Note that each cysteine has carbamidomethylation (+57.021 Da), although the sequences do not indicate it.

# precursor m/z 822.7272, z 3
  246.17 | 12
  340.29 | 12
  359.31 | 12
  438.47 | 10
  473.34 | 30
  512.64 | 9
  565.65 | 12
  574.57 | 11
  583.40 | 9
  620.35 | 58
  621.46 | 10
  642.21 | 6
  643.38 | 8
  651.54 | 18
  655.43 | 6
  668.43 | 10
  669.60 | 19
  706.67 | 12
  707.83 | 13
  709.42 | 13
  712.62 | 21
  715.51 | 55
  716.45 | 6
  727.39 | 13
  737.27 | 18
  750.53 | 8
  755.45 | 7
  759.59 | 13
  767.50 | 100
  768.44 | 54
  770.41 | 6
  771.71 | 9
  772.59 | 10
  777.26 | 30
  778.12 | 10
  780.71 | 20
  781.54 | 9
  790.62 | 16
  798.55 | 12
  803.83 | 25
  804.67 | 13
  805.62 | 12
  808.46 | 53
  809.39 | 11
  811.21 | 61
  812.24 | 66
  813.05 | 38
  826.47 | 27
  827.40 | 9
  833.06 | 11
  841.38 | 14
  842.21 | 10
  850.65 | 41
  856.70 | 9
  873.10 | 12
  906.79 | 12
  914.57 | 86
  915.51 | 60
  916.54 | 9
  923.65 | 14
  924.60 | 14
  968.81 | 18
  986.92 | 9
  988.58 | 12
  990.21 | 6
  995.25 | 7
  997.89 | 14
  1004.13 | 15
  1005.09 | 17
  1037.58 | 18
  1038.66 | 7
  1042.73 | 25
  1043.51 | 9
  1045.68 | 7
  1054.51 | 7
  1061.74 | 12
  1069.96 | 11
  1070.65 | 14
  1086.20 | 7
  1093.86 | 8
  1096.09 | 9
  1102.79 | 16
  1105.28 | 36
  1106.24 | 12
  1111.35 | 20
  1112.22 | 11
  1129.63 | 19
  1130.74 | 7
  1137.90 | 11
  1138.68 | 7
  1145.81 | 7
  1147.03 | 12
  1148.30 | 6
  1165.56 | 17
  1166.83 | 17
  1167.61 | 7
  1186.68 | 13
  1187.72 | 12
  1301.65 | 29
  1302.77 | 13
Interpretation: GTVAMAHSAPNQN(deam)GSQFFFNLAR
P(correct): 95%
Chemical formula: C108H160N32O33S; Intensity explained: 55%; Bond coverage: 19 of 22; Source protein: Peptidyl-prolyl cis-trans isomerase (Tb07.28B13.640, Q57WF8); Observed mass: 2465.160 Da; Order not fixed by the main ion series: G1-T2, A4-M5, A22-R23
Peak identities: {"246.17": "y(2)", "359.31": "y(3)", "473.34": "y(4)", "620.35": "y(5)", "767.50": "y(6)", "914.57": "y(7)", "1042.73": "y(8)", "1129.63": "y(9)", "1186.68": "y(10)", "1301.65": "y(11)", "651.54": "y(11)^2+", "715.51": "y(12)^2+", "772.59": "y(13)^2+", "856.70": "y(15)^2+", "968.81": "y(17)^2+", "1004.13": "y(18)^2+", "1105.28": "y(20)^2+", "770.41": "y(21)^3+", "668.43": "b(7)", "755.45": "b(8)", "826.47": "b(9)", "1037.58": "b(11)", "1165.56": "b(12)", "583.40": "b(12)^2+", "669.60": "b(14)^2+", "850.65": "b(17)^2+", "1054.51": "b(20)^2+", "1111.35": "b(21)^2+", "995.25": "y(18)-H2O^2+", "1145.81": "y(21)-H2O^2+", "808.46": "b(9)-H2O", "1045.68": "b(20)-H2O^2+", "727.39": "a(8)", "621.46": "y(5) M+1", "768.44": "y(6) M+1", "809.39": "b(9)-H2O M+1", "827.40": "b(9) M+1", "915.51": "y(7) M+1", "1038.66": "b(11) M+1", "1130.74": "y(9) M+1", "1187.72": "y(10) M+1", "1302.77": "y(11) M+1"}

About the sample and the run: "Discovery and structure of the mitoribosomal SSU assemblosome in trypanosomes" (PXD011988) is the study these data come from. The sample was prepared from Trypanosoma brucei brucei TREU927. Reduction (TCEP), alkylation (iodoacetamide), Lys-C and trypsin digestion, Sep-Pak tC18 cleanup; LC-MS/MS on LTQ Orbitrap Elite, 120,000 resolution MS1, ion trap fragmentation. Sample conditions: strain: TREU927; material: affinity-purified mitoribosomal small subunit assembly intermediate. The peptides result from digestion with trypsin. Instrument used: LTQ Orbitrap Elite. Low-resolution MS/MS; allow 0.5 m/z on fragment masses.